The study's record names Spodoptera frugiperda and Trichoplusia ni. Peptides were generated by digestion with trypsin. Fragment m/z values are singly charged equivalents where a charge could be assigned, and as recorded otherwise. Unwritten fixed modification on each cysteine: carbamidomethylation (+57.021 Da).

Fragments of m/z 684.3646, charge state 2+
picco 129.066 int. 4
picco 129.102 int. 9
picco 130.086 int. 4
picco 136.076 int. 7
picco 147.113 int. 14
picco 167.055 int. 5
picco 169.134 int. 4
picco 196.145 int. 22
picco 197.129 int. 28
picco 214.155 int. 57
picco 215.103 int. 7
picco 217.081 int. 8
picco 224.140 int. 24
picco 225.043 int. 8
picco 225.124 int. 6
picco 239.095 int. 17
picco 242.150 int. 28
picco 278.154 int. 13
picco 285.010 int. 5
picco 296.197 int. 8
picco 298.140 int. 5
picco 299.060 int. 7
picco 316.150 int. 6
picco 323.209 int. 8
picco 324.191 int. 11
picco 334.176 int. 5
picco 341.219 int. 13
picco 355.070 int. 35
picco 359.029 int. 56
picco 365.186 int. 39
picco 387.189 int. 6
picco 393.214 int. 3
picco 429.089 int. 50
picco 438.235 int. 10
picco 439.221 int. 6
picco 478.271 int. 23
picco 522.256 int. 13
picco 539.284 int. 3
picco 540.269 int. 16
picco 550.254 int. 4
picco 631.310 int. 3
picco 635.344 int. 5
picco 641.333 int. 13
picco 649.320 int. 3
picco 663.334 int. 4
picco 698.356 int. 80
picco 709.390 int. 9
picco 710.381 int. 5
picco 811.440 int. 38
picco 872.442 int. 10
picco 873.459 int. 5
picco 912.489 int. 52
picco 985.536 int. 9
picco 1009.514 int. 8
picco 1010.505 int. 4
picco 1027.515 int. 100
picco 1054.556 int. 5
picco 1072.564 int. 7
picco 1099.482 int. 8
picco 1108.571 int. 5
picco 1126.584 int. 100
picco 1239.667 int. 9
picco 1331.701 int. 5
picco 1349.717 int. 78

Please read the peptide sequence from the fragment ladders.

The precursor ion (m/z 684.3646, charge 2+) has a neutral mass of 1366.715 Da.

y fragments, read from the C-terminus, starting with one water and one proton (19.018):
y1 147.113: +128.095 = K
y2 278.154: +131.041 = M
y3 365.186: +87.032 = S
y4 478.271: +113.085 = L/I
y5 641.333: +163.062 = Y
y6 698.356: +57.023 = G
y7 811.440: +113.084 = L/I
y8 912.489: +101.049 = T
y9 1027.515: +115.026 = D
y10 1126.584: +99.069 = V
y11 1239.667: +113.083 = L/I
Final y -> MH+: 128.05 = Q

b series | from N-terminus | start H+ (1.007):
b2 242.150: +241.143 = a gap that fits L/I + Q (order open)
b3 341.219: +99.069 = V

For the matched peptide, QLVDTLGYLSMK, the calculated mass is 1366.717 Da. The ladders do not distinguish L from I.

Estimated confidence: confident
Peak assignments: 1126.584: y10+, 1027.515: y9+, 698.356: y6+, 214.155: a2+, 912.489: y8+, 365.186: y3+, 811.440: y7+, 242.150: b2+, 224.140: b2-H2O+, 478.271: y4+, 540.269: b5-NH3+, 147.113: y1+, 278.154: y2+, 341.219: b3+, 641.333: y5+, 324.191: b3-NH3+, 438.235: b4-H2O+, 709.390: b7-H2O+, 1239.667: y11+, 129.102: y1-H2O+, 985.536: b9-H2O+, 217.081: internal-DT, 323.209: b3-H2O+, 1072.564: b10-H2O+, 136.076: immonium Y, 215.103: internal-VD, 316.150: internal-VDT, 387.189: internal-DTLG, 439.221: b4-NH3+, 225.124: b2-NH3+, 334.176: internal-LGY, 298.140: internal-VDT-H2O, 1108.571: y10-H2O+, 130.086: y1-NH3+, 539.284: b5-H2O+